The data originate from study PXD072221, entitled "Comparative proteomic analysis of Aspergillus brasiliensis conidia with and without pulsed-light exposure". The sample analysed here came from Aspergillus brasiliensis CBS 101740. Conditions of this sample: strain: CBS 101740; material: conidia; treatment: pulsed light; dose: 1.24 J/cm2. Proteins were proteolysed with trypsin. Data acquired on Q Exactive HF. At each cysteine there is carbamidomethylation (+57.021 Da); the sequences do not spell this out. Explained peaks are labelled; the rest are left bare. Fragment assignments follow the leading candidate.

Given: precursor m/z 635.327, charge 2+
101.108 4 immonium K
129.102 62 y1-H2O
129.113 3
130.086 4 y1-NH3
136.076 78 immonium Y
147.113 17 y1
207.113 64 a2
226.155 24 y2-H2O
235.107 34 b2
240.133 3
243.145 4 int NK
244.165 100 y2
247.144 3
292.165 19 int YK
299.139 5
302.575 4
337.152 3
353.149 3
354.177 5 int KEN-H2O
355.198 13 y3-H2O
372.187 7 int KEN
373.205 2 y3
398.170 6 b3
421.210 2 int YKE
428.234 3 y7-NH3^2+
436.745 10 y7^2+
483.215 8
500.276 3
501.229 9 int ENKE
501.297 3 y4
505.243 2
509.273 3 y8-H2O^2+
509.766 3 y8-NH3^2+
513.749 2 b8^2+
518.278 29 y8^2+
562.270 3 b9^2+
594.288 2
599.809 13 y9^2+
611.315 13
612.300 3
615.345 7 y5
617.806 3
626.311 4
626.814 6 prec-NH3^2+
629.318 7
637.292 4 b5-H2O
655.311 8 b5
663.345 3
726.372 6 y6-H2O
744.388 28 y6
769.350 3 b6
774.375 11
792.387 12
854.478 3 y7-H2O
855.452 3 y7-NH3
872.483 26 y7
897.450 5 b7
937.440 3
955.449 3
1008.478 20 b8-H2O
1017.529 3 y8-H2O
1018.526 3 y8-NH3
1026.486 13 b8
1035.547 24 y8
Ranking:
- AYYKENKEPK - high
Modifications: none
Calculated mass: 1268.6401 Da
Cleavages seen: 9 of 9